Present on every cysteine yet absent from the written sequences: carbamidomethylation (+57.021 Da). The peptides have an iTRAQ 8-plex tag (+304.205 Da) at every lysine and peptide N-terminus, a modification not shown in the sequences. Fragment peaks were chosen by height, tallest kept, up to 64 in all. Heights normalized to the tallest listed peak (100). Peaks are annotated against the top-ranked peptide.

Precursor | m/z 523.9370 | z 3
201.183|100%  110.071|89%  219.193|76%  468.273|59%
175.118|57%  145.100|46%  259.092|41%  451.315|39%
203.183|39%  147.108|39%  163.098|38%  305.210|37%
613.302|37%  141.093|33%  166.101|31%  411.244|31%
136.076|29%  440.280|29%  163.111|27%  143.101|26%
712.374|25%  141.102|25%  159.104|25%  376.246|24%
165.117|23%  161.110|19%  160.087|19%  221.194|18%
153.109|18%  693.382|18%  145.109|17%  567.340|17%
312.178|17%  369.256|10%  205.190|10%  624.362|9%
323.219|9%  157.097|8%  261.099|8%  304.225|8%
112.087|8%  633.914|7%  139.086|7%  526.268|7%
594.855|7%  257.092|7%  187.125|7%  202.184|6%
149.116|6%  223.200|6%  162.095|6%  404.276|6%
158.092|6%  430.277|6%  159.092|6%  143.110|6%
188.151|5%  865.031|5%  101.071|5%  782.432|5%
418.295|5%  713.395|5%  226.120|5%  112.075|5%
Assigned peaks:
175.118 → y1
312.178 → y2
411.244 → y3
526.268 → y4
613.302 → y5
712.374 → y6
468.273 → b1
567.340 → b2
624.362 → b3
158.092 → y1-NH3
693.382 → b4-H2O
440.280 → a1
110.071 → immonium H
112.087 → immonium R-NH3
136.076 → immonium Y
305.210 → whole tag
Interpretation: YVGSM[Oxidation]VSDVHR
Match confidence: 0.99
Next best: nothing close
Modifications: oxidation on M5
Chemical formula: C60[13C]7H108N19[15N]O21S
Theoretical neutral mass: 1568.7924 Da
Error: -2.0 ppm
Bond coverage: 9 of 10
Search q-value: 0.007

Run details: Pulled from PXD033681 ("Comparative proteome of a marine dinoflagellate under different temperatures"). Sample from Prorocentrum donghaiense. Conditions of this sample: material: cells; medium: K medium in filtered seawater (30 psu); itraq mix: 19, 22, 25 and 28 °C, two biological replicates each. Proteolysis: trypsin. Acquired on Q Exactive with HCD.